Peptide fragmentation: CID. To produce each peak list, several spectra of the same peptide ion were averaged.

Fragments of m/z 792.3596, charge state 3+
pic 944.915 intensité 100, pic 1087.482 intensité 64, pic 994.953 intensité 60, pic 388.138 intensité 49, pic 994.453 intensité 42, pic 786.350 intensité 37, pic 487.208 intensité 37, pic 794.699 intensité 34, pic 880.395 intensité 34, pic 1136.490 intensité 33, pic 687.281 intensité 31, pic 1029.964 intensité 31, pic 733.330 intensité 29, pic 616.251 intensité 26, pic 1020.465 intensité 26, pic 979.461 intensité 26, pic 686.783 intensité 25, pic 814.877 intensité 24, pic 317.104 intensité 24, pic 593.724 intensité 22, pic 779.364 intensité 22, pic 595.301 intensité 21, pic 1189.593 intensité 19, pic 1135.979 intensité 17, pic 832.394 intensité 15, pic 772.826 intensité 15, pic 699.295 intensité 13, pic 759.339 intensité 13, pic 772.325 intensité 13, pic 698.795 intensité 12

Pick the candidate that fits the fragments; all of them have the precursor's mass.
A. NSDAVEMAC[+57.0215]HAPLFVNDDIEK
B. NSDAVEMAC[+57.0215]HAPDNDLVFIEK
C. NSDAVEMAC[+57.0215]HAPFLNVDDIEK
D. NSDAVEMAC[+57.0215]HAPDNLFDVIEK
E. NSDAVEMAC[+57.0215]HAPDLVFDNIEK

A: NSDAVEMAC[+57.0215]HAPLFVNDDIEK. Matched b and y ions per candidate: 19 for A, 14 for B, 16 for C, 14 for D and 14 for E.

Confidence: 99%
Peak labels:
m/z 317.104: b3
m/z 388.138: b4
m/z 487.208: b5
m/z 593.724: b11²⁺
m/z 595.301: y10²⁺
m/z 616.251: b6
m/z 698.795: b13²⁺
m/z 699.295: b13²⁺ isotope
m/z 733.330: y6
m/z 772.325: b14²⁺
m/z 772.826: b14²⁺ isotope
m/z 779.364: y13²⁺
m/z 786.350: precursor-H2O³⁺
m/z 814.877: y14²⁺
m/z 832.394: y7
m/z 880.395: y15²⁺
m/z 944.915: y16²⁺
m/z 979.461: y8
m/z 994.453: y17²⁺
m/z 994.953: y17²⁺ isotope
m/z 1029.964: y18²⁺
m/z 1087.482: y19²⁺
m/z 1189.593: y10